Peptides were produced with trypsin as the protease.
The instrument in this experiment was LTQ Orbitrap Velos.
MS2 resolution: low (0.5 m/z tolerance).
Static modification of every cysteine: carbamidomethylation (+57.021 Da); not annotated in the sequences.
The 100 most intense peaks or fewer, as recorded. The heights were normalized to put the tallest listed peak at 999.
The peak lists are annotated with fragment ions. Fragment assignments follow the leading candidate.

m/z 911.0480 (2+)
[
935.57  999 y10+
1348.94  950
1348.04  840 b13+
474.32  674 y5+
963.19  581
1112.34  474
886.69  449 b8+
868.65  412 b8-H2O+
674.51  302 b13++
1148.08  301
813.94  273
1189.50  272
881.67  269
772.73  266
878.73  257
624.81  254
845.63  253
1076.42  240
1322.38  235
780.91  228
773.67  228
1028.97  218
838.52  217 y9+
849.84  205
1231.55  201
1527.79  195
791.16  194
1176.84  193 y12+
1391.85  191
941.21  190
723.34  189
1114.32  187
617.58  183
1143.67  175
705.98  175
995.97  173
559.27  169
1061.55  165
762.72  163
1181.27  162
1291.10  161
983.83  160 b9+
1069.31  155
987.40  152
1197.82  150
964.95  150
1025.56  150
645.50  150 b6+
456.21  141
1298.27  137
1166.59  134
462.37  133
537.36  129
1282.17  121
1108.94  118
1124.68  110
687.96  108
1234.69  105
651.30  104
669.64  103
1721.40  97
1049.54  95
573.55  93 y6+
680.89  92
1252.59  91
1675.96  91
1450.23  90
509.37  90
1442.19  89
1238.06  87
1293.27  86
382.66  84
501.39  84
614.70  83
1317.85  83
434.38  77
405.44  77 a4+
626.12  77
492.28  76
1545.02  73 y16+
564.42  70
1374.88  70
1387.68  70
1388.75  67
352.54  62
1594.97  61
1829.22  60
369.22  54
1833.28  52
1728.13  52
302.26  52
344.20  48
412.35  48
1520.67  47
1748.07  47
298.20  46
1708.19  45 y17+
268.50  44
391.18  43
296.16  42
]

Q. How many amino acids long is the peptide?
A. Its length is 18 residues.

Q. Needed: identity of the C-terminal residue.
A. S, serine.

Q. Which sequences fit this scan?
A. LYGVVLKLPPPAVPVTAS [confident]

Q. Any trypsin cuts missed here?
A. Cleavage did not occur after K7; the total is 1.

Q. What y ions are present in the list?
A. y5, y6, y9, y10, y12, y16 and y17.

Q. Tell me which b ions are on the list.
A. b6, b8, b9 and b13.

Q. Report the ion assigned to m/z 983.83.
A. The ion at m/z 983.83 is b9+, corresponding to the first 9 residues (LYGVVLKLP), charge 1+.